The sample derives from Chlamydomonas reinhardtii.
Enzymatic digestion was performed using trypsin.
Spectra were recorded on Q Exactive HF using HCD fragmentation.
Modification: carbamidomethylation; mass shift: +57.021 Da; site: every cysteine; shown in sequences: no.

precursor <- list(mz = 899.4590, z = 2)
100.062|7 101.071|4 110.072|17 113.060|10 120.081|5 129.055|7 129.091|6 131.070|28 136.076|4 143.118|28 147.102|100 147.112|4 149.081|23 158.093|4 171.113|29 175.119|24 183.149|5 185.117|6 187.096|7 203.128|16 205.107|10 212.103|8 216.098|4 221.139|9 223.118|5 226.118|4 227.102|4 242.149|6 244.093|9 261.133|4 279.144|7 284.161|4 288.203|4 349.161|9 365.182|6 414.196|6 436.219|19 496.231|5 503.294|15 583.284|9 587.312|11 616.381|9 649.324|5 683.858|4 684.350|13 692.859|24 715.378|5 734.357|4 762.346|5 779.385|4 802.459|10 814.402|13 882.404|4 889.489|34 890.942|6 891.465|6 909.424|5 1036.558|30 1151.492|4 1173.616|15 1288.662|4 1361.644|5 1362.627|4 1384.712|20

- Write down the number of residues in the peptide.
  16 residues.

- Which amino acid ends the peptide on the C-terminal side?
  Arginine, written R.

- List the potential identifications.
  AVAGDPNHFSWLSQLR
ID confidence: very strong

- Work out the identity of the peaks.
  y1 = 175.119, y2 = 288.203, y4 = 503.294, y5 = 616.381, y6 = 802.459, y7 = 889.489, y8 = 1036.558, y9 = 1173.616, y9++ = 587.312, y11 = 1384.712, y11++ = 692.859, y14++ = 814.402, b2 = 171.113, b3 = 242.149, b5 = 414.196, b8 = 762.346, b9 = 909.424, y1-NH3 = 158.093, y11-H2O++ = 683.858, y11-NH3++ = 684.350, a2 = 143.118, a8 = 734.357, precursor-NH3++ = 890.942, int(PN) = 212.103, int(SQ) = 216.098, int(AGD) = 244.093, int(PNH) = 349.161, int(PNHF) = 496.231, imm Q = 101.071, imm H = 110.072, imm F = 120.081

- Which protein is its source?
  AAA+ ATPase domain-containing protein (CHLRE_16g685450v5, A0A2K3CUR8), residues 1332 to 1347.

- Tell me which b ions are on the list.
  b2, b3, b5, b8 and b9.

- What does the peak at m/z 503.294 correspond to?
  The ion observed at m/z 503.294 is y4. It represents the last 4 residues (SQLR), charge 1+.